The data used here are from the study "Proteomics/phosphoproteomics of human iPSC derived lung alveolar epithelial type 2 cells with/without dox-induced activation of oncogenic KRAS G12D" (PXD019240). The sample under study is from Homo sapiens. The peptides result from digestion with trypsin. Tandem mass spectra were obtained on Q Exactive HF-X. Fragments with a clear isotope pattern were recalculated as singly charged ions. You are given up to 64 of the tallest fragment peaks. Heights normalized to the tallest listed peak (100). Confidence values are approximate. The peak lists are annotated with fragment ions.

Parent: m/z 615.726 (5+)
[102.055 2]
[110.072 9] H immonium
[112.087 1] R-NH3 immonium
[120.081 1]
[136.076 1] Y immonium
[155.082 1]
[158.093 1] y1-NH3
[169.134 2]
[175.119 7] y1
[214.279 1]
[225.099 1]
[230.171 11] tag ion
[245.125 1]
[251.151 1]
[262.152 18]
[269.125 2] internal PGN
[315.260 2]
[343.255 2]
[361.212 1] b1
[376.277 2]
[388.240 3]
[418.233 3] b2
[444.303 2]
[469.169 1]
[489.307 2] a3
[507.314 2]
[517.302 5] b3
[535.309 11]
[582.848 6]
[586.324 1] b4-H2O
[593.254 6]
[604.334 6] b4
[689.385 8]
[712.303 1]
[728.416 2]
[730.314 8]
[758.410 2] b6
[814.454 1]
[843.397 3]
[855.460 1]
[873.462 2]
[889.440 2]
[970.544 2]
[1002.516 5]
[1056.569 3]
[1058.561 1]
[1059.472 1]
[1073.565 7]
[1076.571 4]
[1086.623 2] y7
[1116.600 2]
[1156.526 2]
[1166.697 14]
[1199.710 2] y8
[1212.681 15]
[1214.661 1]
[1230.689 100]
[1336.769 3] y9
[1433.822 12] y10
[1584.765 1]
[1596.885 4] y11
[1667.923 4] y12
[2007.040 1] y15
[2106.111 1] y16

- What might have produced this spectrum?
  (tmt)-MGVSPGNPVDSHAYPHIQNSK(tmt)QPR (0.99)

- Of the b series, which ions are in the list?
  b1, b2, b3, b4 and b6.

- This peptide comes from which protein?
  BCL-6 corepressor (BCOR, Q6W2J9), residues 291 to 314.

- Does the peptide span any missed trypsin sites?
  1 missed: after K21.